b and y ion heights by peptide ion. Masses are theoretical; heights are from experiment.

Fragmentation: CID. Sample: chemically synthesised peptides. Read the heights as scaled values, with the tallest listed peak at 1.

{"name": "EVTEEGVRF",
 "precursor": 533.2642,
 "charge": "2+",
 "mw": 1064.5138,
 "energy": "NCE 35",
 "ions": [[166.0863,0.13,"y(1)"],[229.1183,0.11,"b(2)"],[322.1874,1.00,"y(2)"],[330.1660,0.03,"b(3)"],[368.6848,0.04,"y(6)²⁺"],[419.2087,0.47,"y(7)²⁺"],[421.2558,0.12,"y(3)"],[450.7247,0.35,"b(8)²⁺"],[459.2086,0.08,"b(4)"],[468.7429,0.02,"y(8)²⁺"],[478.2773,0.96,"y(4)"],[588.2512,0.08,"b(5)"],[607.3198,0.65,"y(5)"],[645.2726,0.02,"b(6)"],[736.3624,0.20,"y(6)"],[744.3410,0.10,"b(7)"],[837.4101,0.49,"y(7)"],[900.4421,0.13,"b(8)"],[936.4785,0.01,"y(8)"]]}

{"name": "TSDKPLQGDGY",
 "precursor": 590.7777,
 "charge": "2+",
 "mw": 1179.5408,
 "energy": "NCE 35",
 "ions": [[182.0812,0.08,"y(1)"],[189.0870,0.09,"b(2)"],[239.1026,0.12,"y(2)"],[304.1139,0.08,"b(3)"],[354.1296,0.14,"y(3)"],[411.1510,0.61,"y(4)"],[414.2165,0.06,"b(8)²⁺"],[432.2089,0.20,"b(4)"],[439.2243,0.01,"y(8)²⁺"],[471.7300,0.06,"b(9)²⁺"],[496.7378,0.06,"y(9)²⁺"],[500.2407,0.20,"b(10)²⁺"],[529.2617,0.03,"b(5)"],[539.2096,0.25,"y(5)"],[540.2538,0.13,"y(10)²⁺"],[642.3457,0.38,"b(6)"],[652.2937,0.03,"y(6)"],[749.3464,0.67,"y(7)"],[770.4043,1.00,"b(7)"],[827.4258,0.24,"b(8)"],[877.4414,0.15,"y(8)"],[942.4527,0.17,"b(9)"],[992.4683,0.38,"y(9)"],[999.4742,0.17,"b(10)"],[1079.5004,0.02,"y(10)"]]}

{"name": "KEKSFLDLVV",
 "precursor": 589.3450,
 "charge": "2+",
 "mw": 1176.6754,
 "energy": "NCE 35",
 "ions": [[217.1547,0.04,"y(2)"],[258.1448,0.02,"b(2)"],[386.2398,0.02,"b(3)"],[424.7292,0.03,"b(7)²⁺"],[473.2718,0.03,"b(4)"],[481.2713,0.14,"b(8)²⁺"],[530.8055,1.00,"b(9)²⁺"],[558.3497,0.01,"y(5)"],[620.3402,0.03,"b(5)"],[705.4182,0.01,"y(6)"],[733.4243,0.09,"b(6)"],[848.4512,0.09,"b(7)"],[920.5452,0.01,"y(8)"],[961.5353,0.12,"b(8)"],[1049.5878,0.04,"y(9)"],[1060.6038,0.03,"b(9)"]]}

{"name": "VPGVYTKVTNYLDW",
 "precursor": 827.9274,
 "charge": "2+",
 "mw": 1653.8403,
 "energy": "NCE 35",
 "ions": [[254.1499,0.03,"b(3)"],[320.1241,0.09,"y(2)"],[353.2183,0.05,"b(4)"],[433.2082,0.03,"y(3)"],[516.2817,0.05,"b(5)"],[596.2715,0.05,"y(4)"],[611.8270,0.03,"b(11)²⁺"],[617.3293,0.02,"b(6)"],[651.8219,0.01,"y(10)²⁺"],[668.3690,0.10,"b(12)²⁺"],[710.3144,0.04,"y(5)"],[725.8824,1.00,"b(13)²⁺"],[745.4243,0.07,"b(7)"],[778.3932,0.26,"y(13)²⁺"],[811.3621,0.03,"y(6)"],[844.4927,0.08,"b(8)"],[910.4305,0.02,"y(7)"],[945.5404,0.11,"b(9)"],[1038.5255,0.05,"y(8)"],[1059.5834,0.11,"b(10)"],[1139.5731,0.11,"y(9)"],[1222.6466,0.11,"b(11)"],[1302.6365,0.20,"y(10)"],[1335.7307,0.18,"b(12)"],[1450.7577,0.05,"b(13)"],[1458.7263,0.06,"y(12)"]]}

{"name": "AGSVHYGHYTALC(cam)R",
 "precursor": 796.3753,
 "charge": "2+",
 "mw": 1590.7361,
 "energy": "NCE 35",
 "ions": [[335.1496,0.05,"y(2)"],[448.2337,0.07,"y(3)"],[452.2252,0.18,"b(5)"],[489.2347,0.03,"y(8)²⁺"],[519.2708,0.08,"y(4)"],[537.2436,0.01,"b(10)²⁺"],[570.7664,0.05,"y(9)²⁺"],[572.7621,0.01,"b(11)²⁺"],[615.2885,0.31,"b(6)"],[620.3185,0.17,"y(5)"],[629.3042,0.03,"b(12)²⁺"],[639.2958,0.78,"y(10)²⁺"],[672.3100,0.09,"b(7)"],[688.8300,0.12,"y(11)²⁺"],[709.3195,0.04,"b(13)²⁺"],[732.3461,0.21,"y(12)²⁺"],[760.8568,0.07,"y(13)²⁺"],[783.3818,0.27,"y(6)"],[809.3689,0.10,"b(8)"],[920.4407,0.22,"y(7)"],[972.4323,0.13,"b(9)"],[977.4622,1.00,"y(8)"],[1073.4799,0.04,"b(10)"],[1140.5255,0.69,"y(9)"],[1144.5171,0.04,"b(11)"],[1257.6011,0.07,"b(12)"],[1277.5844,0.15,"y(10)"],[1417.6317,0.04,"b(13)"]]}

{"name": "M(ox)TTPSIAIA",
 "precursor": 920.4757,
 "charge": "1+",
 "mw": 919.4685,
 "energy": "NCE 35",
 "ions": [[534.2228,0.13,"b(5)"],[571.3450,0.80,"y(6)"],[647.3069,0.32,"b(6)"],[672.3926,0.19,"y(7)"],[718.3440,0.46,"b(7)"],[773.4404,0.14,"y(8)"],[831.4280,1.00,"b(8)"]]}

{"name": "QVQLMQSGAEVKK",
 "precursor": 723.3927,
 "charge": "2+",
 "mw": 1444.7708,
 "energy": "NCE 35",
 "ions": [[275.2078,0.12,"y(2)"],[356.1928,0.25,"b(3)"],[374.2762,0.25,"y(3)"],[600.3174,0.25,"b(5)"],[609.8292,0.62,"y(11)²⁺"],[631.3774,0.38,"y(6)"],[650.3399,0.75,"b(12)²⁺"],[659.3634,1.00,"y(12)²⁺"],[846.4680,0.50,"y(8)"],[977.5084,0.75,"y(9)"],[1072.5092,0.25,"b(10)"],[1090.5925,0.38,"y(10)"],[1171.5776,0.12,"b(11)"],[1218.6511,0.38,"y(11)"]]}

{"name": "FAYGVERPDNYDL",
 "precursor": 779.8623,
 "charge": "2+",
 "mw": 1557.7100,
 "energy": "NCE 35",
 "ions": [[247.1288,0.05,"y(2)"],[382.1761,0.04,"b(3)"],[410.1922,0.04,"y(3)"],[412.2085,0.01,"b(7)²⁺"],[439.1976,0.05,"b(4)"],[511.2329,0.04,"y(8)²⁺"],[518.2484,0.02,"b(9)²⁺"],[524.2351,0.04,"y(4)"],[538.2660,0.20,"b(5)"],[560.7671,0.01,"y(9)²⁺"],[575.2698,0.11,"b(10)²⁺"],[589.2778,0.01,"y(10)²⁺"],[639.2620,0.04,"y(5)"],[656.8015,0.45,"b(11)²⁺"],[667.3086,0.20,"b(6)"],[670.8095,0.68,"y(11)²⁺"],[706.3281,0.14,"y(12)²⁺"],[714.3149,1.00,"b(12)²⁺"],[736.3148,0.62,"y(6)"],[823.4097,0.60,"b(7)"],[892.4159,0.30,"y(7)"],[1021.4585,0.49,"y(8)"],[1035.4894,0.08,"b(9)"],[1120.5270,0.09,"y(9)"],[1149.5323,0.18,"b(10)"],[1177.5483,0.26,"y(10)"],[1312.5957,0.13,"b(11)"],[1340.6117,0.09,"y(11)"],[1427.6227,0.01,"b(12)"]]}

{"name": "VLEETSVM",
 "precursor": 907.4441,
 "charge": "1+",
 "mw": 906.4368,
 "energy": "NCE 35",
 "ions": [[342.2024,0.09,"b(3)"],[437.2065,0.02,"y(4)"],[471.2449,0.05,"b(4)"],[566.2490,0.05,"y(5)"],[572.2926,0.14,"b(5)"],[659.3246,0.35,"b(6)"],[695.2916,0.14,"y(6)"],[758.3931,1.00,"b(7)"]]}